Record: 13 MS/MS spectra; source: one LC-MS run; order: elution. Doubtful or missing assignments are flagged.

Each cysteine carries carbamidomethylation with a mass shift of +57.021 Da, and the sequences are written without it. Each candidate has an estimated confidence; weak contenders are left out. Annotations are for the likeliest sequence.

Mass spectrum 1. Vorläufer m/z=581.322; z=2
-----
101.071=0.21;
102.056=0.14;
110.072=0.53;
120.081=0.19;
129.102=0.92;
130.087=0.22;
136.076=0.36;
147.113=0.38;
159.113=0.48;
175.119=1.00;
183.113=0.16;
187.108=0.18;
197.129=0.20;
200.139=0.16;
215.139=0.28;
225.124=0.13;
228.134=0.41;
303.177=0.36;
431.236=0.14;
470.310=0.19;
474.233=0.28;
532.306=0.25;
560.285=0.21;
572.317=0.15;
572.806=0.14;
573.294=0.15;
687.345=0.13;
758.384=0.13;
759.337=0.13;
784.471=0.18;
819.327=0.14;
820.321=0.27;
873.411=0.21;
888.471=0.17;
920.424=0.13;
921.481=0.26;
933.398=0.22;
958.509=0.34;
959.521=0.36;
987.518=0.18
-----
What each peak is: 175.119 y1 +R | 470.310 y4 +PVV | 187.108 b2 +SV | 987.518 b9 | 958.509 y8-NH3 | 159.113 a2 | 572.317 p-H2O^2 | 572.806 p-NH3^2 | 102.056 Imm-E | 136.076 Imm-Y | 959.521 y8-NH3 13C
Proposed sequence: SVGYREPVVR
Assignment confidence: moderate
Precursor neutral mass: 1160.629 Da

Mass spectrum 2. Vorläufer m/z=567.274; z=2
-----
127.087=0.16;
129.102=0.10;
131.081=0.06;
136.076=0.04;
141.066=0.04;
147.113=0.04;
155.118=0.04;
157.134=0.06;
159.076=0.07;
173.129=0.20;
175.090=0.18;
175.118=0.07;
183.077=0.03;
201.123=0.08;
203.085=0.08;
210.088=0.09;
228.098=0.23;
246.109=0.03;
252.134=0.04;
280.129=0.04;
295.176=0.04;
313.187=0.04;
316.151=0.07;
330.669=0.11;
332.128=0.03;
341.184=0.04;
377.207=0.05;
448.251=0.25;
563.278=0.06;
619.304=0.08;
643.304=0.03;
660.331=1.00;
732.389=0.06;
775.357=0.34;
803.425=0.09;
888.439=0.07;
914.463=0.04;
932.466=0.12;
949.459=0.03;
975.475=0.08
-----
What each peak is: 147.113 y1 +K | 888.439 y8 | 975.475 y9 +S | 159.076 b2 +TG | 246.109 b3 +S | 129.102 y1-H2O | 313.187 y3-H2O | 643.304 y6-H2O | 141.066 b2-H2O | 228.098 b3-H2O | 131.081 a2
Proposed sequence: TGSVQENSSPK
Assignment confidence: moderate
Precursor neutral mass: 1132.533 Da
Looks chimeric with: AMEALNQTEK (2+, m/z 567.77): 203.085 b2 | 332.128 b3 | 619.304 y5 | 732.389 y6 | 803.425 y7 | 932.466 y8

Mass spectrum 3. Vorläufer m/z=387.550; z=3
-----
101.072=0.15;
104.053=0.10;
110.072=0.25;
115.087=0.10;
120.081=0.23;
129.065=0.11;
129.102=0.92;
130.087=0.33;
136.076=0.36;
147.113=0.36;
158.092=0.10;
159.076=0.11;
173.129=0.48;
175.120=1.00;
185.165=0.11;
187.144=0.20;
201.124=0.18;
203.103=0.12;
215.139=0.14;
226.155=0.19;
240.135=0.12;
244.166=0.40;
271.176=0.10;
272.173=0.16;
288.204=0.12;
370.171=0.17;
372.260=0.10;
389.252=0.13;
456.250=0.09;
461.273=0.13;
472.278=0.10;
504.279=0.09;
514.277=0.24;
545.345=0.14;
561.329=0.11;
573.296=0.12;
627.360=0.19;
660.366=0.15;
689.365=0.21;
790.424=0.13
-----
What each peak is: 147.113 y1 +K | 461.273 y4 +NSI | 689.365 y6 +PM | 472.278 b4 | 129.102 y1-H2O | 130.087 y1-NH3 | 203.103 a2 | 104.053 Imm-M
Proposed sequence: TEKLPMNSIK
Assignment confidence: moderate
Runners-up: SAAASIDGSIIR (very weak)
The evidence is split between these peptides.
Precursor neutral mass: 1159.628 Da

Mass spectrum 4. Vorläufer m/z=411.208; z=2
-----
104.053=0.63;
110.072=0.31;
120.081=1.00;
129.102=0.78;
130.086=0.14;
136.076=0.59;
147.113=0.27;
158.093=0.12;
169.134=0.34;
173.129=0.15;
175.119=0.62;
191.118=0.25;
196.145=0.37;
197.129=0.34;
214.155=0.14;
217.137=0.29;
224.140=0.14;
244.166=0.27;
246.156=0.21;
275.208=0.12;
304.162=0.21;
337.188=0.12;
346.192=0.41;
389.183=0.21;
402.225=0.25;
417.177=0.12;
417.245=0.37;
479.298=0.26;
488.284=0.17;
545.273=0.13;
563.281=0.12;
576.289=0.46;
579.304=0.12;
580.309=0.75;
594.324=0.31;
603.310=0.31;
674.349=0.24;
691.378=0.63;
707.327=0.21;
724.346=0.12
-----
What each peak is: 175.119 y1 +R | 246.156 y2 +A | 488.284 y4 +LE | 603.310 y5 +D | 674.349 y6 +A | 158.093 y1-NH3 | 191.118 a2 | 120.081 Imm-F
Proposed sequence: FADLEAR
Assignment confidence: strong
Precursor neutral mass: 820.401 Da

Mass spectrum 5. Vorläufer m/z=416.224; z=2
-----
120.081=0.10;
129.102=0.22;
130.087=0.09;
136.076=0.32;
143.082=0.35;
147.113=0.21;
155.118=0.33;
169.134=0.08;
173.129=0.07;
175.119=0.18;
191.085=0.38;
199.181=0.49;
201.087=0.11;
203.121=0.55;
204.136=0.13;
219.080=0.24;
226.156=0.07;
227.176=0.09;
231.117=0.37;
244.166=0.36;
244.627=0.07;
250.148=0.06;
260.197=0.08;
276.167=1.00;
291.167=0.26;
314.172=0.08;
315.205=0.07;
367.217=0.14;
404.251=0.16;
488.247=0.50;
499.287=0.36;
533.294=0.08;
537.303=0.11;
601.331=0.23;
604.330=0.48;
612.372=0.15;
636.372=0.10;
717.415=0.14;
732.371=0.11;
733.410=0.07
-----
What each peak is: 175.119 y1 +R | 276.167 y2 +T | 488.247 y4 +PD | 244.627 y4^2 | 601.331 y5 +I | 732.371 y6 +M | 231.117 b2 +VM | 203.121 a2
Proposed sequence: VMIPDTR
Assignment confidence: strong
Precursor neutral mass: 830.433 Da

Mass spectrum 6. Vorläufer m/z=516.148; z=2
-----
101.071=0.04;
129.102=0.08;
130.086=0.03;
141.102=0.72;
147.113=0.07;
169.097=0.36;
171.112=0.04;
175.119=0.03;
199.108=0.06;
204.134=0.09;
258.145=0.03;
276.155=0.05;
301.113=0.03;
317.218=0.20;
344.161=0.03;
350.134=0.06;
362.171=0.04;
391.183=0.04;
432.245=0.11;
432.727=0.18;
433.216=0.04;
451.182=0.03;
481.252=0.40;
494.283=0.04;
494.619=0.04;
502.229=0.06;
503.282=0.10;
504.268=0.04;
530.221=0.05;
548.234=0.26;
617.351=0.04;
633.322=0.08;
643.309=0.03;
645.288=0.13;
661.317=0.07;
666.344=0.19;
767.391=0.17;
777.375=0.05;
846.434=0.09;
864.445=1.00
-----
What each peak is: no ion series assigned
Proposed sequence: no confident match
Precursor neutral mass: 1030.281 Da

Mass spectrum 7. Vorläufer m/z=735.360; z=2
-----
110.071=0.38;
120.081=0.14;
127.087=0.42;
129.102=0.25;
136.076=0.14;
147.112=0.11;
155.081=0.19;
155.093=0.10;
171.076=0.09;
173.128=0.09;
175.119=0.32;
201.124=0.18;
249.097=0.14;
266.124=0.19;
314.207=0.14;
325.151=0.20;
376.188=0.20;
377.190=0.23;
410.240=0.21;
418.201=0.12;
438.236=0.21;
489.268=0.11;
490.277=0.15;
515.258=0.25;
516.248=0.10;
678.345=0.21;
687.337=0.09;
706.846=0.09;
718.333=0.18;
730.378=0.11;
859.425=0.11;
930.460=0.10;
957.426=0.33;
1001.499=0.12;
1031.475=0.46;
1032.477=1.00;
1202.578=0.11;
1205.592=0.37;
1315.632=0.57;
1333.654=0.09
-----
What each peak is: 175.119 y1 +R | 418.201 y3 +EN | 515.258 y4 +P | 957.426 y8 | 201.124 b2 +SI | 314.207 b3 +L | 173.128 a2
Proposed sequence: SILAQPTEDPENR
Assignment confidence: weak
Precursor neutral mass: 1468.705 Da

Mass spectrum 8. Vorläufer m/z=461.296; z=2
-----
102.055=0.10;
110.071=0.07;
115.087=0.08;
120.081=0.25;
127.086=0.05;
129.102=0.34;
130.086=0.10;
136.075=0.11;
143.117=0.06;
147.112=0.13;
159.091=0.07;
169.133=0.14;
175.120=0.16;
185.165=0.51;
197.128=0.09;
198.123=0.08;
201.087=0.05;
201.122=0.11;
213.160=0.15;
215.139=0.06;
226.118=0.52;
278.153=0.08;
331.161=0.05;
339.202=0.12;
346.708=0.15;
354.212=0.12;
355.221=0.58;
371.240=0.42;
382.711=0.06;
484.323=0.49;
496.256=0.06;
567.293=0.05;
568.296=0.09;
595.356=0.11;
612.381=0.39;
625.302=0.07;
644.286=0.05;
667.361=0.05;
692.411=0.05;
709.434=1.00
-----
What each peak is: 175.120 y1 +R | 371.240 y3 +PV | 484.323 y4 +I | 612.381 y5 +Q | 709.434 y6 +P | 355.221 y6^2 | 213.160 b2 +VL | 354.212 y3-NH3 | 595.356 y5-NH3 | 692.411 y6-NH3 | 346.708 y6-NH3^2 | 185.165 a2 | 169.133 PV-CO internal | 197.128 PV internal | 198.123 PQ-CO internal | 226.118 PQ internal | 339.202 LPQ internal
Proposed sequence: VLPQIPVR
Assignment confidence: strong
Precursor neutral mass: 920.577 Da

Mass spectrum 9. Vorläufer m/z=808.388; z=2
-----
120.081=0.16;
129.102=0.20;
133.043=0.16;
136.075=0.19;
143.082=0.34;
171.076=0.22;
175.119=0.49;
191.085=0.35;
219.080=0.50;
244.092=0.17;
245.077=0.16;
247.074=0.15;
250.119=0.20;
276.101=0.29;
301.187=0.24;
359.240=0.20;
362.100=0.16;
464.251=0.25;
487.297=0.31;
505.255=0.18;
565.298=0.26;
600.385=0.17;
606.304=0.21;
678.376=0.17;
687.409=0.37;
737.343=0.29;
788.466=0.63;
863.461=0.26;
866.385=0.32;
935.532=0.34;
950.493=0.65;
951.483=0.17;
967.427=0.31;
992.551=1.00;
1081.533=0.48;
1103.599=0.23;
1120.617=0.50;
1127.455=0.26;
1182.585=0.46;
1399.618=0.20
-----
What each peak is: no ion series assigned
Proposed sequence: no confident match
Precursor neutral mass: 1614.761 Da

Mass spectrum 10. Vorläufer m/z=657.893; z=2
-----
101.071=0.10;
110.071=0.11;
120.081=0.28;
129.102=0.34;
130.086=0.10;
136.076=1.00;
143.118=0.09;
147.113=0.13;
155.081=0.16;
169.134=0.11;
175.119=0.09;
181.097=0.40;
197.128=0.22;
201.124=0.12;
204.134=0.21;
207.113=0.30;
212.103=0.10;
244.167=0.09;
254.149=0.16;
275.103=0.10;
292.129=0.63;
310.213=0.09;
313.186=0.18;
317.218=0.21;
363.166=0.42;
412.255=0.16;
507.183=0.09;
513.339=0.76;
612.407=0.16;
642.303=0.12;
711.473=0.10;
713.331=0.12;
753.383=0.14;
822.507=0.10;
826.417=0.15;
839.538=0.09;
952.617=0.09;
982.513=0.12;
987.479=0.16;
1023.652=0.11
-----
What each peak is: no ion series assigned
Proposed sequence: no reliable match
Precursor neutral mass: 1313.771 Da

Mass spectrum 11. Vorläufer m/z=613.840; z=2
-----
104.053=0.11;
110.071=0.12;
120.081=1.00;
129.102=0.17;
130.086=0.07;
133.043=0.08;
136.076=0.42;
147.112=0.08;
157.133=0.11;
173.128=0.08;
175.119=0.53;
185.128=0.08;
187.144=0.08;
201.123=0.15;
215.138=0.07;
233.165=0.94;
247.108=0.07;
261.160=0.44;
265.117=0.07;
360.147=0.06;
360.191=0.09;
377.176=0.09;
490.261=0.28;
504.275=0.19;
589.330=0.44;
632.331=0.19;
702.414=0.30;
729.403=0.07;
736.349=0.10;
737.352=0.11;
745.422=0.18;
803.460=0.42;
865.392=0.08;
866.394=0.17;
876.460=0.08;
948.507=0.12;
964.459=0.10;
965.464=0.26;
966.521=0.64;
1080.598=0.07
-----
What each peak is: 175.119 y1 +R | 377.176 y3 +SD | 490.261 y4 +I | 589.330 y5 +V | 702.414 y6 +L | 803.460 y7 +T | 966.521 y8 +Y | 261.160 b2 +FL | 360.147 y3-NH3 | 948.507 y8-H2O | 233.165 a2 | 173.128 IS-CO internal | 187.144 TL-CO internal | 201.123 IS internal | 215.138 TL internal | 247.108 YT-H2O internal | 265.117 YT internal | 120.081 Imm-F | 136.076 Imm-Y
Proposed sequence: FLYTLVISDR
Assignment confidence: very strong
Precursor neutral mass: 1225.665 Da

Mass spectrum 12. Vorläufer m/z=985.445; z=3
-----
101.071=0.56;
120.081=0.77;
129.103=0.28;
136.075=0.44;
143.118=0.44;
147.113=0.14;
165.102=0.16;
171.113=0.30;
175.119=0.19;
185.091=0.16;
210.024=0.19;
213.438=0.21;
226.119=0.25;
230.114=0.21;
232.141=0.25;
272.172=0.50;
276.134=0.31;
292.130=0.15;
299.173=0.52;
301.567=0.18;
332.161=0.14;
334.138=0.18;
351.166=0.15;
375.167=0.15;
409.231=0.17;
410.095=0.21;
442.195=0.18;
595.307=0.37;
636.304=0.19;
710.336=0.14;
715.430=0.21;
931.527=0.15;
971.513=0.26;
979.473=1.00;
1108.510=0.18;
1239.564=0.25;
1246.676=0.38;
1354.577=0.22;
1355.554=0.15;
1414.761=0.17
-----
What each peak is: 175.119 y1 +R | 272.172 y2 +P | 409.231 y3 +H | 595.307 y4 +W | 710.336 y5 +D | 979.473 y8 +PTA | 1108.510 y9 +E | 1239.564 y10 +M | 1354.577 y11 +D | 171.113 b2 +GI | 299.173 b3 +Q | 143.118 a2 | 230.114 SAA internal | 292.130 QY internal | 101.071 Imm-Q | 120.081 Imm-F | 136.075 Imm-Y
Proposed sequence: GIQYSAAVANFYSDIDMEPTADWHPR
Assignment confidence: strong
Precursor neutral mass: 2953.313 Da

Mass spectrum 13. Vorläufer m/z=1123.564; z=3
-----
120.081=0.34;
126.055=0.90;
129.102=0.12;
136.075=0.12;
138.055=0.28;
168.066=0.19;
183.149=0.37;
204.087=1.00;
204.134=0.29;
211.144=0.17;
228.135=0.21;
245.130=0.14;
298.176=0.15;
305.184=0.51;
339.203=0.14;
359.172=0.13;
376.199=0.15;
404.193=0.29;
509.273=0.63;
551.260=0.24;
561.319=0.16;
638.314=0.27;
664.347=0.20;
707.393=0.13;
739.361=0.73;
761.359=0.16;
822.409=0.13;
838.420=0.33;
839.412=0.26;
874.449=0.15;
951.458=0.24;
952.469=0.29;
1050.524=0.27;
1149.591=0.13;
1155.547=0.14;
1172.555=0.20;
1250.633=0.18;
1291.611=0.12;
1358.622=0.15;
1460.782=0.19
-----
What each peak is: no ion series assigned
Proposed sequence: unknown
Precursor neutral mass: 3367.670 Da

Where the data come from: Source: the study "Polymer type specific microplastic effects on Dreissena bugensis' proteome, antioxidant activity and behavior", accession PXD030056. Sample source (organism): Dreissena rostriformis bugensis. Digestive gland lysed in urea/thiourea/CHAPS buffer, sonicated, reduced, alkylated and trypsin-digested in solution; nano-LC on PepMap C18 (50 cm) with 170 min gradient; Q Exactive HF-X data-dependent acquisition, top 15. Sample details: material: digestive gland. The peptides result from digestion with trypsin. Instrument | Q Exactive HF-X.